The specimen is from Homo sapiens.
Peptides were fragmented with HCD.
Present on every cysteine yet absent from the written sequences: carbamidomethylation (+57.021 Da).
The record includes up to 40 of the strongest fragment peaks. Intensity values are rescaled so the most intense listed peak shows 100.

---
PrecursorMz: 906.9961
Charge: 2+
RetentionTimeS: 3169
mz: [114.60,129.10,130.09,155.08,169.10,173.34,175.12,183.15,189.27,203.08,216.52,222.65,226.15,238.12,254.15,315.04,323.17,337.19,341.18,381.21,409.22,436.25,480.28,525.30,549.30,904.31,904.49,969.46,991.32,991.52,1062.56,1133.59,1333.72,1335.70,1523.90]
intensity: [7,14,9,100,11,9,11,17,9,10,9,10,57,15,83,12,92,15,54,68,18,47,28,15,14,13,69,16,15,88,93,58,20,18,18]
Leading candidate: (ac)-ALPGVSLAASPVVAEYAR [strong]
Precursor error: -0.3 ppm
Cleavages seen: 8 of 17
From protein: Lck-interacting transmembrane adapter 1 (LIME1, Q9H400)
Organism: Homo sapiens
Neutral mass: 1811.978 Da
Stretches of unproven order: A1-G4, S6-L7, P11-E15, Y16-A17
Peak annotations:
- internal PG, 155.08
- y10, 1062.56
- y9, 991.52
- internal PGV, 254.15
- y8, 904.49
- b4, 381.21
- y11, 1133.59
- internal PGVS, 341.18
- b5, 480.28
- y13, 1333.72
- y3, 409.22
- internal PGVSLA, 525.30
- b6-H2O, 549.30
- y1, 175.12